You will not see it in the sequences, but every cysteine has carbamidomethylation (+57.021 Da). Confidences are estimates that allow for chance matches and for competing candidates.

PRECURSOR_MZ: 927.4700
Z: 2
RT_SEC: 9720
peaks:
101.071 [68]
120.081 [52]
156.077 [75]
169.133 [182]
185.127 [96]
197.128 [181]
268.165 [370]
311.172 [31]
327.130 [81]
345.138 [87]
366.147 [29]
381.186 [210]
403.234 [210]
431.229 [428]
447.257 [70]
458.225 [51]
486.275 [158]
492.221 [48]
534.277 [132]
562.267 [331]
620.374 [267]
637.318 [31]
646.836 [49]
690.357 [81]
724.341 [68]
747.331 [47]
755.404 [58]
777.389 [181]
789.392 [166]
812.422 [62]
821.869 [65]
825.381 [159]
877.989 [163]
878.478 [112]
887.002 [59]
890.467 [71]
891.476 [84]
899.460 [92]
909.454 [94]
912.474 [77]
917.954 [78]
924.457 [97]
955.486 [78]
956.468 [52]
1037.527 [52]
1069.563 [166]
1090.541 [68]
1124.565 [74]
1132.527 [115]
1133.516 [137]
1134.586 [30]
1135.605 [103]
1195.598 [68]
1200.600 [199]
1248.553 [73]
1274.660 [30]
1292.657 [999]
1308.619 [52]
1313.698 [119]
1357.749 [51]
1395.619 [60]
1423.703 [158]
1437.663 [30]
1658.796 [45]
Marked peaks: 101.071 imm(Q) | 156.077 y1 | 169.133 a2 | 197.128 b2 | 268.165 b3 | 366.147 AYM internal | 381.186 y4 | 403.234 a4 | 431.229 b4 | 492.221 y5-NH3 | 534.277 a5 | 562.267 b5 | 646.836 y13^2 | 724.341 y7 | 825.381 y8 | 912.474 b9-H2O | 924.457 y9 | 1037.527 y10 | 1124.565 y11 | 1195.598 y12 | 1274.660 y13-H2O | 1292.657 y13 | 1423.703 y14
Best match: PVAYMPASIVTSQQPAGH (90%)
Modifications: none
Chemical formula: C82H128N22O25S
Theoretical neutral mass: 1852.9142 Da
Explained intensity: 52%
Bonds covered: 12 of 17
Protein: Forkhead box protein K1 (FOXK1, P85037)
Taxon: Homo sapiens

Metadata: The sample comes from Homo sapiens. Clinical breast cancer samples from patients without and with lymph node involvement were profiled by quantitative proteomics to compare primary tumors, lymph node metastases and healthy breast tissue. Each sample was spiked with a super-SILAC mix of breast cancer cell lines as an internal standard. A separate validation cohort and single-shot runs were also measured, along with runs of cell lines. MS2 fragmentation method: HCD.